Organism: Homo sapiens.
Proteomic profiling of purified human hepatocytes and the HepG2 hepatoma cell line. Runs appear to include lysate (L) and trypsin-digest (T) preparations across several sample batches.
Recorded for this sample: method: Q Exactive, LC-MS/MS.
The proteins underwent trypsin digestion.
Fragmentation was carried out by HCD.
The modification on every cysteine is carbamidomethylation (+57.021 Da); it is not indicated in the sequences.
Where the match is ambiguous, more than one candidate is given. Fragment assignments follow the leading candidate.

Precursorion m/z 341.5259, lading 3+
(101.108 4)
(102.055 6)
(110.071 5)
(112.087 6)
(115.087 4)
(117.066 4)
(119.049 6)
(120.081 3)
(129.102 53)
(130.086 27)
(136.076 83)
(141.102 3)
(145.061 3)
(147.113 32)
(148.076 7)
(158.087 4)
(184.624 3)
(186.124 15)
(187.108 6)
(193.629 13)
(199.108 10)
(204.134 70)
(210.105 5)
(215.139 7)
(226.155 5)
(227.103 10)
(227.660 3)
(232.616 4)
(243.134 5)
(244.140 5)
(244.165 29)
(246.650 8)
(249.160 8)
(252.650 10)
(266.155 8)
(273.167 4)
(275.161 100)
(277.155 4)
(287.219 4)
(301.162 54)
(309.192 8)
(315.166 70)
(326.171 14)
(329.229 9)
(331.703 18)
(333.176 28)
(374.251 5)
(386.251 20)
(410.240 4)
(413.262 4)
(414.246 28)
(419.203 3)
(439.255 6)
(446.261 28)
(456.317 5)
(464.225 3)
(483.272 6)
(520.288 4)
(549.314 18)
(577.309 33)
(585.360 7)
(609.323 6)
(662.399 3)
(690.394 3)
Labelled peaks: [(101.108, "imm. K"), (102.055, "imm. E"), (112.087, "imm. R-NH3"), (117.066, "a2+"), (129.102, "y1-H2O+"), (130.086, "y1-NH3+"), (136.076, "imm. Y"), (145.061, "b2+"), (147.113, "y1+"), (158.087, "y3-H2O++"), (186.124, "y2-H2O+"), (187.108, "y2-NH3+"), (204.134, "y2+"), (215.139, "int(LE-CO)"), (243.134, "int(LE)"), (244.140, "int(SR)"), (249.160, "int(IY-CO)"), (273.167, "a3+"), (277.155, "int(IY)"), (301.162, "b3+"), (315.166, "y3-H2O+"), (333.176, "y3+"), (386.251, "a4+"), (414.246, "b4+"), (446.261, "y4+"), (483.272, "y8++"), (520.288, "int(SRIY)"), (549.314, "a5+"), (577.309, "b5+"), (609.323, "y5+"), (662.399, "a6+"), (690.394, "b6+")]
Proposed sequence: GSRIYLEGK
ID confidence: near certain
Theoretical neutral mass: 1021.5556 Da
Bond coverage: 8 of 8
Source protein: Single-stranded DNA-binding protein, mitochondrial (SSBP1, Q04837)
Residues: 105-113
Order taken from the database: none